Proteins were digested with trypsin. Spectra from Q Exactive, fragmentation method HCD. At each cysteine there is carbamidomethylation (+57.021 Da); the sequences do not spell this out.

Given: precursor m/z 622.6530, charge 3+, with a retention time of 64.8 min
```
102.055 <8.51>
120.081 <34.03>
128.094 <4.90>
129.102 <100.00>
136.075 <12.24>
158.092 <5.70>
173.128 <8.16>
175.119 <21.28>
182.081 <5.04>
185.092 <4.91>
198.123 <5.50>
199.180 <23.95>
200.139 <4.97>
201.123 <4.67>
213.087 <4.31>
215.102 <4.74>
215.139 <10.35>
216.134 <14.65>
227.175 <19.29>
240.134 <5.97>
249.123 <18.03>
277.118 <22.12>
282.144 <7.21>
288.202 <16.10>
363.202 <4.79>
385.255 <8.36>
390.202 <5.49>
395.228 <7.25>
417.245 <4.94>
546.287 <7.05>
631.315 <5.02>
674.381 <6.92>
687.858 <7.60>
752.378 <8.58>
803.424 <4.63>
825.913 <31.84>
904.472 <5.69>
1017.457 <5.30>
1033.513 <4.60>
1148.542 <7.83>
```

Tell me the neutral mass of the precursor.
1864.937 Da, from (m/z − 1.00728) × 3.

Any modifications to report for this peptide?
Nope.

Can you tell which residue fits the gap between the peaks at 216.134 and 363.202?
The residue mass of phenylalanine (F) is 147.068, which matches the gap of 147.068.

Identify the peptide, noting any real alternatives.
SKFELLDETEKEELR [99%]

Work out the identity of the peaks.
102.055 (immonium E), 120.081 (immonium F), 158.092 (y1-17), 175.119 (y1), 198.123 (b2-18), 216.134 (b2), 288.202 (y2), 363.202 (b3), 390.202 (int FEL), 417.245 (y3), 546.287 (y4), 631.315 (y10^2), 674.381 (y5), 687.858 (y11^2), 752.378 (y12^2), 803.424 (y6), 825.913 (y13^2), 904.472 (y7), 1033.513 (y8), 1148.542 (y9)

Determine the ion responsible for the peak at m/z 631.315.
What appears at m/z 631.315 is y10^2, namely the last 10 residues (LDETEKEELR), charge 2+.

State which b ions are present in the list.
b2 and b3.

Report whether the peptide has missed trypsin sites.
Yes; the enzyme missed 2, after K2 and K11.

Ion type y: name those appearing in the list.
y1, y2, y3, y4, y5, y6, y7, y8, y9, y10, y11, y12 and y13.